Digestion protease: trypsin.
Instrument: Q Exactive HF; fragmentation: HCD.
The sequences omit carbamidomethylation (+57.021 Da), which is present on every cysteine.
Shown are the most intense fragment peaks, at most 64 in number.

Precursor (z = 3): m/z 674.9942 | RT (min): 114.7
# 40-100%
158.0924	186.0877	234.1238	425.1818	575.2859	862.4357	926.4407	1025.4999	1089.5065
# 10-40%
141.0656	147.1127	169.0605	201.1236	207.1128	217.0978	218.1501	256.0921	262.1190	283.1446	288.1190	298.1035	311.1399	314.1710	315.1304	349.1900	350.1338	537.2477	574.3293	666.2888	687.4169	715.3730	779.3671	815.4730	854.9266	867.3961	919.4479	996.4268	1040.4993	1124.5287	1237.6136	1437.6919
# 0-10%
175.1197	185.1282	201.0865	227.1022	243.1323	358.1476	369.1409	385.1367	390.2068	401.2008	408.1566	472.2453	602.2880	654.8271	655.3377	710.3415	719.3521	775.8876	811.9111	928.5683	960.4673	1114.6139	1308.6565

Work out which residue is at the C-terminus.
K, lysine.

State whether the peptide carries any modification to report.
No.

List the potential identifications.
1. NAESAIEALKEYEPEMAK - near certain, 99%

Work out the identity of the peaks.
mz,ion
147.1127,y1
218.1501,y2
349.1900,y3
575.2859,y5
867.3961,y7
996.4268,y8
1124.5287,y9
1237.6136,y10
1308.6565,y11
654.8271,y11++
1437.6919,y12
719.3521,y12++
775.8876,y13++
854.9266,y15++
919.4479,y16++
186.0877,b2
315.1304,b3
201.1236,y2-NH3
710.3415,y12-H2O++
169.0605,b2-NH3
298.1035,b3-NH3
385.1367,b4-NH3
158.0924,a2
288.1190,AES internal
314.1710,AIE internal
401.2008,ESAI internal
Probably co-isolated: NFYFLEM(ox)NTR (2+, m/z 675.81): y1 175.1197, b2 262.1190, y3 390.2068, b3 425.1818, y4 537.2477, y5 666.2888, y6 779.3671, y7 926.4407, y8 1089.5065